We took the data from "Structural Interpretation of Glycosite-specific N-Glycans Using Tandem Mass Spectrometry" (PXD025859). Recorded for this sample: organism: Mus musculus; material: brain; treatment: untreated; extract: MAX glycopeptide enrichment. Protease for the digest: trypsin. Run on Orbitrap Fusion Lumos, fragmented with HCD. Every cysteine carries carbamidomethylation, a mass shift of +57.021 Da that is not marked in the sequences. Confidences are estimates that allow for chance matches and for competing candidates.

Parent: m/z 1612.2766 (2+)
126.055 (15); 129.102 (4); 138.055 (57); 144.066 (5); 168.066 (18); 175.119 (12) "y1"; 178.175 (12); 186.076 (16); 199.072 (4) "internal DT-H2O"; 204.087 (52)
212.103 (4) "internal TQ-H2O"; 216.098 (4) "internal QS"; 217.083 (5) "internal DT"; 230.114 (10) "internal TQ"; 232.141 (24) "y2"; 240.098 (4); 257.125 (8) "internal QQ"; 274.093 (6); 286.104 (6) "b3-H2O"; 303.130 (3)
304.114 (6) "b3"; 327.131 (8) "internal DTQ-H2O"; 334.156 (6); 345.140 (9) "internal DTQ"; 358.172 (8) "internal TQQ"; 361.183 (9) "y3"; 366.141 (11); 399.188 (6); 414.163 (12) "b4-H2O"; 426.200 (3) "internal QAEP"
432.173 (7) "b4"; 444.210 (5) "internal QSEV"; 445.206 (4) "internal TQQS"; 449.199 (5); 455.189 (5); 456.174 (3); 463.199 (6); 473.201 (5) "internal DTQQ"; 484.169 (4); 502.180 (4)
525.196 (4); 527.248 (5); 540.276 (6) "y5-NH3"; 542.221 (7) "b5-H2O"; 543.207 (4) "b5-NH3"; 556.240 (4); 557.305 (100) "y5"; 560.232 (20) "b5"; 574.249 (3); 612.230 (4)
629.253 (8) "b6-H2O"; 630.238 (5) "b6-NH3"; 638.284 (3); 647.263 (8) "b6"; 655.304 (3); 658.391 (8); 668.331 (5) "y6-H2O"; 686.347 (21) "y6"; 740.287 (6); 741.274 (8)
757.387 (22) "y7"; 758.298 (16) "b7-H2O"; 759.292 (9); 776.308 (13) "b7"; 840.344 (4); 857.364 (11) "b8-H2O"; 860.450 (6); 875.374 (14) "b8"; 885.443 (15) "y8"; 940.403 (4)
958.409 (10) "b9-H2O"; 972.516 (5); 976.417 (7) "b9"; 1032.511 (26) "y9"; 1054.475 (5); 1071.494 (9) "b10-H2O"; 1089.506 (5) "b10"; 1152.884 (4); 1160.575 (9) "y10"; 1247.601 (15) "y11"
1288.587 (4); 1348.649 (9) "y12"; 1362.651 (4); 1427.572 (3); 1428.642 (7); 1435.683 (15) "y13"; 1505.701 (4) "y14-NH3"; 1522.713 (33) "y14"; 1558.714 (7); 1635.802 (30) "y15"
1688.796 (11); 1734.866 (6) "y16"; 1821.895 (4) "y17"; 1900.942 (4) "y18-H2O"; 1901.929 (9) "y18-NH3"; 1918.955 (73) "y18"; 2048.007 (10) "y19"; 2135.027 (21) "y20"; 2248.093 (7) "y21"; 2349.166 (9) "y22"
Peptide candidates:
1. SDTQQSEVTLSEPSVLSSTSQFQAEPVEGR 99%
Share of listed intensity explained: 67% | Neutral mass: 3222.539 Da